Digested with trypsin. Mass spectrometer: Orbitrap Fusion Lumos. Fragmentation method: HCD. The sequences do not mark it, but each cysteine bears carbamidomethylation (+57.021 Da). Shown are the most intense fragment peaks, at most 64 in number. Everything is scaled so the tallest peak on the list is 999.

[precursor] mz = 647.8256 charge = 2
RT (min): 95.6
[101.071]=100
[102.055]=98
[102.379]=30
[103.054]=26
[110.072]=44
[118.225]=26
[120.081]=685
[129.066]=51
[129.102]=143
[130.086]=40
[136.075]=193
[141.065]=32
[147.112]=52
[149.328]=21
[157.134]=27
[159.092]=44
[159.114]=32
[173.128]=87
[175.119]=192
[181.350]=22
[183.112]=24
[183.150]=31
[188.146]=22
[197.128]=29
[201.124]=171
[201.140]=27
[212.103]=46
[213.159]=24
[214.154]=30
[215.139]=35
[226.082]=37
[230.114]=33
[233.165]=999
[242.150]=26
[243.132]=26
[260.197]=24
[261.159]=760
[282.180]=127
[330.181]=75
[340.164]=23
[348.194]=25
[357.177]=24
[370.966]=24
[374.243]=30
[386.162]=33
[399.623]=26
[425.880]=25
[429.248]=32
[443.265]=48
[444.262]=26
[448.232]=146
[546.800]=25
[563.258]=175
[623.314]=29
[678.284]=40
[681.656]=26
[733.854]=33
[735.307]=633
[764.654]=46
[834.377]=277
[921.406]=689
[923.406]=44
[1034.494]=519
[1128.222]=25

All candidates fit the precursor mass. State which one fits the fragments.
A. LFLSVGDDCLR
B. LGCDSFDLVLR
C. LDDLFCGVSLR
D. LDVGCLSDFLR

Selected: A, LFLSVGDDCLR. Matched b and y ions by option: 10 for A, 1 for B, 1 for C and 1 for D.

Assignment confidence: secure
Assignments:
120.08  imm F
173.13  LS-CO internal
175.12  y1
183.11  LS-H2O internal
201.12  LS internal
233.17  a2
261.16  b2
330.18  FLS-H2O internal
348.19  FLS internal
374.24  b3
443.27  b4-H2O
448.23  y3
563.26  y4
678.28  y5
735.31  y6
834.38  y7
921.41  y8
1034.49  y9